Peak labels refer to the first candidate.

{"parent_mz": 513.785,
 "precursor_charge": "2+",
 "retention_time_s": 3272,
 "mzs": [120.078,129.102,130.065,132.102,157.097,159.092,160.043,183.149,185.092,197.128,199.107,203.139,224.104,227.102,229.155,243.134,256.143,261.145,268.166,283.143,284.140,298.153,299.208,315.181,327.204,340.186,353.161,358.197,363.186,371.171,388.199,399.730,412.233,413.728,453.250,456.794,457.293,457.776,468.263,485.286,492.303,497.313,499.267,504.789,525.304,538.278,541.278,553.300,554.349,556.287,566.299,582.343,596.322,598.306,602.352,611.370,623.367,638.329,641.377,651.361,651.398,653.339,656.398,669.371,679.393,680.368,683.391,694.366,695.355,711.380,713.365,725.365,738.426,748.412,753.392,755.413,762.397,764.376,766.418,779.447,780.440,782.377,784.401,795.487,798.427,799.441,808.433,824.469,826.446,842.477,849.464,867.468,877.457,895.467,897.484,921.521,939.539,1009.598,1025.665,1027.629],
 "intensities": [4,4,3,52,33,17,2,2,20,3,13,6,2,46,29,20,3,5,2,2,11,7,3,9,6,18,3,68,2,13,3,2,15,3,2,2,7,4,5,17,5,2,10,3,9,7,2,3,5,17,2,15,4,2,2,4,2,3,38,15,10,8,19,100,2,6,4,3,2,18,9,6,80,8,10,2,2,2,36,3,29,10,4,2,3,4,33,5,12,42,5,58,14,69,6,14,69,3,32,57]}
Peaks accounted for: 669.371 -> b6; 738.426 -> a7; 895.467 -> b8; 358.197 -> y3; 867.468 -> a8; 132.102 -> y1; 227.102 -> internal PE; 842.477 -> y7; 641.377 -> a6; 766.418 -> b7; 157.097 -> a2; 185.092 -> b2; 243.134 -> y2-H2O; 656.398 -> y6; 340.186 -> y3-H2O; 556.287 -> b5; 485.286 -> internal WKGL; 159.092 -> Imm-W; 582.343 -> internal PWKGL; 651.361 -> b6-H2O; 412.233 -> internal PWK; 877.457 -> b8-H2O; 921.521 -> y8-H2O; 199.107 -> internal PE-CO; 371.171 -> b3; 284.140 -> internal PW; 499.267 -> b4; 315.181 -> internal WK; 748.412 -> b7-H2O; 538.278 -> b5-H2O; 824.469 -> y7-H2O; 261.145 -> y2; 256.143 -> internal PW-CO; 353.161 -> b3-H2O; 299.208 -> internal KGL; 679.393 -> internal PWKGLP; 268.166 -> internal GLP
Suggested sequence: SPWKGLPEL
Probability: 0.99
Could also be: nothing close
PTMs: none | Elemental formula: C49H75N11O13 | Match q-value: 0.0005 | Protein's organism: Homo sapiens | Precursor neutral mass: 1025.555 Da | Order not fixed by the main ion series: S1-P2

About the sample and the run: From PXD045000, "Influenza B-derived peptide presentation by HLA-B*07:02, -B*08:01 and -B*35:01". The origin of the sample is Homo sapiens. Recorded for this sample: strain: C1R.B*07:02; material: B-lymphoblastoid cells; genotype: transfected with HLA-B*07:02; treatment: uninfected; extract: HLA class I peptides immunopurified with W6/32 antibody; fraction: pool 7. No protease was added before measurement. Instrument for these spectra: Q Exactive.